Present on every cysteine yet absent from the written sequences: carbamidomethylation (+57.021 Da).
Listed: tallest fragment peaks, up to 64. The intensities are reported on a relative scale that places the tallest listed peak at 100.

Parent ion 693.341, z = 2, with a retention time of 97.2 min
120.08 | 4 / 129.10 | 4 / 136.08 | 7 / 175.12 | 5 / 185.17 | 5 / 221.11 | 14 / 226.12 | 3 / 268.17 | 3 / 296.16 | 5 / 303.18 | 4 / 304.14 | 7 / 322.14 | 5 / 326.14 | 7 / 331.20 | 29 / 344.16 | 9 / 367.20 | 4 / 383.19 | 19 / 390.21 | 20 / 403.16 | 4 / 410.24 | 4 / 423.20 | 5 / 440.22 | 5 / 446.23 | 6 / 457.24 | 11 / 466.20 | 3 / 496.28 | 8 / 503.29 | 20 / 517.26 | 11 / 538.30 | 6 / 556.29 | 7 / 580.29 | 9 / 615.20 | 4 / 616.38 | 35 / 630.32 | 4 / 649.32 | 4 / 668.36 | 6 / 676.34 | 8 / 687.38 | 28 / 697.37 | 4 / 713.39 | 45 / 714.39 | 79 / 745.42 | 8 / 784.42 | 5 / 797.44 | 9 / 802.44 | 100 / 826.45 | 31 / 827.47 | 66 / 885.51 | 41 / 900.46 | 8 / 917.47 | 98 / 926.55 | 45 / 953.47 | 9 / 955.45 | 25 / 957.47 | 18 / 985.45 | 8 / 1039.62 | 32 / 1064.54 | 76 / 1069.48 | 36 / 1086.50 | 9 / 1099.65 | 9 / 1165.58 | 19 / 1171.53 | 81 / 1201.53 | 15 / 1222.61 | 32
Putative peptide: YGTFDGELISAGR
Confidence in the match: 99%
Mods: none | Chemical formula: C61H92N16O21 | Explained intensity: 34% | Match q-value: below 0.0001 | Protein: Endonuclease/exonuclease/phosphatase domain-containing protein (BN1205_014710, A0A0F7UTP3) | Protein's organism: Toxoplasma gondii | Measured neutral mass: 1384.667 Da | Order not fixed by the main ion series: A11-G12
What each peak is: immonium F at 120.08, immonium Y at 136.08, y1 at 175.12, y3 at 303.18, b3 at 322.14, y4 at 390.21, y5 at 503.29, y6 at 616.38, y7 at 745.42, y8 at 802.44, y9 at 917.47, y10 at 1064.54, y11 at 1165.58, y12 at 1222.61

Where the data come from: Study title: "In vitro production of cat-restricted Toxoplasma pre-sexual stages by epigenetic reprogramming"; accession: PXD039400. Species in the dataset: Homo sapiens and Toxoplasma gondii RH. Recorded for this sample: strain: RH AP2XII-1 mAID / AP2XI-2 mAID; material: infected human foreskin fibroblast cells; genotype: AP2XII-1 and AP2XI-2 conditional double knockdown (auxin-inducible degron); treatment: indole-3-acetic acid (AP2 depletion); time: 48 h; medium: DMEM with 10% fetal bovine serum. The enzyme used for digestion was trypsin. Acquisition was done on Q Exactive HF.